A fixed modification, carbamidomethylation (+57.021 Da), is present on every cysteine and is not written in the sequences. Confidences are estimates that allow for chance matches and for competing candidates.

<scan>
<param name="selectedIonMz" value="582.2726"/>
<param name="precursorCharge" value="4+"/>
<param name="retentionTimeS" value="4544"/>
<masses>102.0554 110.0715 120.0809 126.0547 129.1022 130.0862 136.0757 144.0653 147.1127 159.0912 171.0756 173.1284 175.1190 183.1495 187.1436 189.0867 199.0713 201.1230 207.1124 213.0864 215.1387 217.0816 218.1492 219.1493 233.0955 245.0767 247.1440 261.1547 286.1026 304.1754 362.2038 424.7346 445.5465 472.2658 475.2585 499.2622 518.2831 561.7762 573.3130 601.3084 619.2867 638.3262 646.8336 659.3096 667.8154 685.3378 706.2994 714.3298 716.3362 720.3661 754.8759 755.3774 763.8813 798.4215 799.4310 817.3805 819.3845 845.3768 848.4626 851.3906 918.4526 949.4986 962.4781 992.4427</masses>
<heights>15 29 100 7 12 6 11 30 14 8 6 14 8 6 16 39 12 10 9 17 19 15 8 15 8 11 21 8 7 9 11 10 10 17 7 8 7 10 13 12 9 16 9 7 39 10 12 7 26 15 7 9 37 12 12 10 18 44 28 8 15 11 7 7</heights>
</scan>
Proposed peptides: {"RFPAEDEFPDLSAHNNHMAK": "99%"}
Modifications: none | Chemical formula: C101H148N30O32S | Error: +0.7 ppm | Source protein: Creatine kinase B-type (CKB, P12277) | Neutral mass: 2325.061 Da | Order taken from the database: R1-F2, P3-A4, S12-A13, N15-M18
Fragment assignments: 147.1127 y1, 218.1492 y2, 714.3298 y6, 851.3906 y7, 561.7762 y10(2+), 619.2867 y11(2+), 667.8154 y12(2+), 445.5465 y12(3+), 304.1754 b2, 472.2658 b4, 601.3084 b5, 716.3362 b6, 845.3768 b7, 992.4427 b8, 659.3096 b11(2+), 129.1022 y1-18, 130.0862 y1-17, 201.1230 y2-17, 573.3130 a5, 817.3805 a7, 102.0554 imm(E), 110.0715 imm(H), 120.0809 imm(F)

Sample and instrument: Organism: Homo sapiens. Conditions of this sample: material: ejaculated spermatozoa. Ions fragmented via HCD.